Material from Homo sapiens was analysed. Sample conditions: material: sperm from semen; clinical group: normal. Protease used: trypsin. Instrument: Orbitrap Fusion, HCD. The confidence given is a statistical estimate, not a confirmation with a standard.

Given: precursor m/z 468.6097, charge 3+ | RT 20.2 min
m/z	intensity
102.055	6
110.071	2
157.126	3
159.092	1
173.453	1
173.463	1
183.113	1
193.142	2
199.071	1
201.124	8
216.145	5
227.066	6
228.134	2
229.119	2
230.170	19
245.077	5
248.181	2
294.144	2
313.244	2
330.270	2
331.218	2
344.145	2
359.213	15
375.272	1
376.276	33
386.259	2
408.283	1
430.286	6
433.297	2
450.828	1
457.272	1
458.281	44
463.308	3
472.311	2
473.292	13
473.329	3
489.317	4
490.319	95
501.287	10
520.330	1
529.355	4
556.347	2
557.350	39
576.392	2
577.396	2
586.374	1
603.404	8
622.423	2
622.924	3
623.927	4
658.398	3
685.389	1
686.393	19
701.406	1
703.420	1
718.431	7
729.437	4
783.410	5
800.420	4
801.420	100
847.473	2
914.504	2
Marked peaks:
* 376.276 = y1 +K[TMT6plex]
* 490.319 = y2 +N
* 603.404 = y3 +I
* 718.431 = y4 +D
* 847.473 = y5 +E
* 359.213 = b1 +[TMT6plex]-E
* 458.281 = b2 +V
* 557.350 = b3 +V
* 686.393 = b4 +E
* 801.420 = b5 +D
* 914.504 = b6 +I
* 472.311 = y2-H2O
* 473.292 = y2-NH3
* 586.374 = y3-NH3
* 701.406 = y4-NH3
* 783.410 = b5-H2O
* 331.218 = a1
* 430.286 = a2
* 529.355 = a3
* 658.398 = a4
* 201.124 = int. VE-CO
* 227.066 = int. ED-H2O
* 228.134 = int. IN
* 229.119 = int. VE
* 245.077 = int. ED
* 344.145 = int. VED
* 102.055 = Imm-E
* 230.170 = cleaved tag
Candidates, best first:
1. [TMT6plex]-EVVEDINK[TMT6plex] 99%
Modifications: a TMT 6/10/11-plex tag on the N-terminus and a TMT 6/10/11-plex tag on K8; Chemical formula: C56[13C]8H108N12[15N]2O20; Explained intensity: 86%; Bonds covered: 7 of 7; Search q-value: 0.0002; Protein: BAG family molecular chaperone regulator 5 (BAG5, Q9UL15); Residues: 244-251; Measured neutral mass: 1402.807 Da